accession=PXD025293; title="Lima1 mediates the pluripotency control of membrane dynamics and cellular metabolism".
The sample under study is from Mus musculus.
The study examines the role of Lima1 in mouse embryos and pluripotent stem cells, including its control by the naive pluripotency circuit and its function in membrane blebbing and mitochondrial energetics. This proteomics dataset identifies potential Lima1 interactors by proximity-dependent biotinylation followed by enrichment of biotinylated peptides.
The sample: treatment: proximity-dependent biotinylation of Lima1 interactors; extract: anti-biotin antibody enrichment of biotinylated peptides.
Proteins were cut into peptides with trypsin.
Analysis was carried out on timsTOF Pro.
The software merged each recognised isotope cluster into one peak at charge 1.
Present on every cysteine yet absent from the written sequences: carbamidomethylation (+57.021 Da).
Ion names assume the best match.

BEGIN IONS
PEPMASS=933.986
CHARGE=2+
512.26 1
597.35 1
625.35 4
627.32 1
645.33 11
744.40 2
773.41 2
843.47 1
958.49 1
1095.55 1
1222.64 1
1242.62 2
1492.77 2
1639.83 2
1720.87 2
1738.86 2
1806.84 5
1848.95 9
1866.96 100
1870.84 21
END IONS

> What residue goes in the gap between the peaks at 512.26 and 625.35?
For a gap of 113.09, the match is leucine or isoleucine (L/I), with residue mass 113.08.

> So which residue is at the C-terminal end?
It is lysine (K).

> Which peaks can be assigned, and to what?
* 645.33 = y5+
* 744.40 = y6+ +V
* 843.47 = y7+ +V
* 958.49 = y8+ +D
* 1095.55 = y9+ +H
* 1242.62 = y10+ +F
* 1492.77 = y12+ +HL
* 1639.83 = y13+ +F
* 512.26 = b4+
* 625.35 = b5+ +L
* 1222.64 = b10+
* 1720.87 = b14+
* 627.32 = y5-H2O+
* 597.35 = a5+
* 1866.96 = precursor+

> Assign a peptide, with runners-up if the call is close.
1. NIFHLFHDVVPTYHK (secure, 99%)

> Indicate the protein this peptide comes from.
Centromere/kinetochore protein zw10 homolog (Zw10, O54692), residues 514 to 528.